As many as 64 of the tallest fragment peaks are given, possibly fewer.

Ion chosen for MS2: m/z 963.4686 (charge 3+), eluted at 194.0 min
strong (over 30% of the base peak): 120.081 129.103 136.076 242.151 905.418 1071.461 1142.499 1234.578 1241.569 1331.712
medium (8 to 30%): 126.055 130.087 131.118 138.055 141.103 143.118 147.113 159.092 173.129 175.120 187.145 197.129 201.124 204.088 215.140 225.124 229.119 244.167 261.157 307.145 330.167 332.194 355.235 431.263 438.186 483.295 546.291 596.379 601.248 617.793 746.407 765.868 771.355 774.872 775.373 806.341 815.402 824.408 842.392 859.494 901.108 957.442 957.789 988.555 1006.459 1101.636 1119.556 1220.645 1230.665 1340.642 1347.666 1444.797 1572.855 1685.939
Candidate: TTHDFGFVTLDINSVVANDAGLYMC[Carbamidomethyl]K
Match confidence: high, 99%
Mods: carbamidomethylation on C25
Chemical formula: C127H194N32O41S2
Explained intensity: 56%
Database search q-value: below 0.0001
Source protein: KETTIN (Bmkettin, Q8T103)
Location: 2560-2585
Taxon: Bombyx mori
Neutral mass: 2887.384 Da
Order taken from the database: T1-F7, N13-S14, N18-D19, G21-L22
Peak labels:
ion	m/z
y1	147.113
y2	307.145
y3	438.186
y4	601.248
y6	771.355
y7	842.392
y9	1071.461
y10	1142.499
y11	1241.569
y12	1340.642
b7	806.341
b8	905.418
b9	1006.459
b10	1119.556
b11	1234.578
b11 2+	617.793
b12	1347.666
b14 2+	774.872
b15 2+	824.408
y1-H2O	129.103
y1-NH3	130.087
b14-H2O 2+	765.868
b15-H2O 2+	815.402
p-NH3 3+	957.789
int. VT-CO	173.129
int. TL-CO	187.145
int. TL-H2O	197.129
int. VT	201.124
int. TL	215.140
int. LD	229.119
int. TLD	330.167
F immonium	120.081
Y immonium	136.076
b14 2+ isotope	775.373
Probably co-isolated: LQIQITELELSLDVANK [z=2] - b2 242.151, y2 261.157, y3 332.194, b3 355.235, y4 431.263, b4 483.295, y5 546.291, b5 596.379, y7 746.407, y8 859.494, y11 1230.665, y12 1331.712, y13 1444.797, y14 1572.855, y15 1685.939

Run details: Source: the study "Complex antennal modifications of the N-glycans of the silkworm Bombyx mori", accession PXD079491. The sample was sourced from Bombyx mori. The sample: extract: HILIC glycopeptide enrichment, trypsin in-solution digest. The digest was prepared with trypsin. Instrument: Q Exactive HF; fragmentation: HCD.